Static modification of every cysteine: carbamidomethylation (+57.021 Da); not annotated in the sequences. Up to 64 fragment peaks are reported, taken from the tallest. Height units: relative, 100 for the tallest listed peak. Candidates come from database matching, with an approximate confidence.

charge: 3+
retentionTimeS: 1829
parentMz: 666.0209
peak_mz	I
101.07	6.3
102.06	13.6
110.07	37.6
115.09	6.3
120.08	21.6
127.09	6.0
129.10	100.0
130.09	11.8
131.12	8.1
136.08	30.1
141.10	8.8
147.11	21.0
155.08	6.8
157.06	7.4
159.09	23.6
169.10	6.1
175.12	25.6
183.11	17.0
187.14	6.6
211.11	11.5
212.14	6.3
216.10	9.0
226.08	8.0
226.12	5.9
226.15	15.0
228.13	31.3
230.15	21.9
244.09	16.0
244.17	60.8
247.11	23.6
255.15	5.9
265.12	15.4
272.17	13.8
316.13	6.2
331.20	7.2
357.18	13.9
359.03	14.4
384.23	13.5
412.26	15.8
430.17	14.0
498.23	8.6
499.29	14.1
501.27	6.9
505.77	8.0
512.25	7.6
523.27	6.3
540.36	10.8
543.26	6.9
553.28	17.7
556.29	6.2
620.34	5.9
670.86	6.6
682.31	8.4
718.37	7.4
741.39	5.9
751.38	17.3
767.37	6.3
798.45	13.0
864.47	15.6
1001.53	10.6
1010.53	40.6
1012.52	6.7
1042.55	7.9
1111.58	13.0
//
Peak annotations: 102.06 is imm. E, 129.10 is y1-H2O, 130.09 is y1-NH3, 147.11 is y1, 159.09 is imm. W, 211.11 is b2-NH3, 226.15 is y2-H2O, 228.13 is b2, 244.17 is y2, 331.20 is internal TKT, 357.18 is b3, 412.26 is y4, 430.17 is internal NEW, 499.29 is y5, 505.77 is y10(2+), 512.25 is internal PDGNK, 543.26 is b4, 556.29 is y11(2+), 620.34 is y12(2+), 670.86 is y13(2+), 798.45 is y8, 1010.53 is y10, 1111.58 is y11
Assignment: INEWLTKTPDGNKSPAPK
P(correct): 0.99
PTMs: none
Elemental formula: C89H142N24O28
Monoisotopic mass: 1995.0425 Da
Intensity explained: 48%
Bond coverage: 12 of 17
Protein: Caldesmon (CALD1, Q05682)
Location: 746-763
Observed mass: 1995.041 Da
Order not fixed by the main ion series: I1-N2, P9-D10, G11-K13, P15-A16

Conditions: The biological material was derived from Homo sapiens. Sample details: material: primary fibroblasts; treatment: untreated control; extract: nuclear protein fraction; method: LC-MS/MS Q Exactive, data-dependent, label-free. The proteins underwent trypsin digestion. Fragmentation method: HCD.